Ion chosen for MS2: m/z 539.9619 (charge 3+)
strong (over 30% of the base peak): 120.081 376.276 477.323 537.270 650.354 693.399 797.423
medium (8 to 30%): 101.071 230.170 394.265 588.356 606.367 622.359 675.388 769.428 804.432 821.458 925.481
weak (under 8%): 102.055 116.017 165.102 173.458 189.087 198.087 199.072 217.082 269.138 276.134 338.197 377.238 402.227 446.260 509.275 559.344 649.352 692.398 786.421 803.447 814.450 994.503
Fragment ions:
y1+: 376.28
y2+: 477.32
y3+: 606.37
y4+: 693.40
y5+: 821.46
b1+: 377.24
b2+: 537.27
b3+: 650.35
b4+: 797.42
b5+: 925.48
y3-H2O+: 588.36
y4-H2O+: 675.39
y4-H2O++: 338.20
y5-H2O+: 803.45
y5-NH3+: 804.43
y5-H2O++: 402.23
b6-H2O+: 994.50
a2+: 509.28
a3+: 622.36
a4+: 769.43
int. SE-CO: 189.09
int. SE-H2O: 199.07
int. SE: 217.08
int. FQ: 276.13
imm(Q): 101.07
imm(E): 102.06
imm(F): 120.08
cleaved tag: 230.17
Interpretation: [+229.1629]-FC[+57.0215]LFQSETK[+229.1629] (0.99)
Mods: a TMT 6/10/11-plex tag on the N-terminus, carbamidomethylation on C2 and a TMT 6/10/11-plex tag on K9 | Formula: C68[13C]8H118N14[15N]2O20S | Error: +0.0 ppm | Matched intensity: 91% | From protein: Lactotransferrin (LTF, P02788) | Species: Homo sapiens | Neutral mass: 1616.864 Da | Residues the ladder does not order: none

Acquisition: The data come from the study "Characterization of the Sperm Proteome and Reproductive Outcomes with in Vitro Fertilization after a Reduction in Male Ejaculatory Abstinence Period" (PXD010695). Sample: Homo sapiens. Experimental condition: material: sperm from semen; clinical group: normal. enzyme=trypsin. These are HCD spectra acquired on Orbitrap Fusion.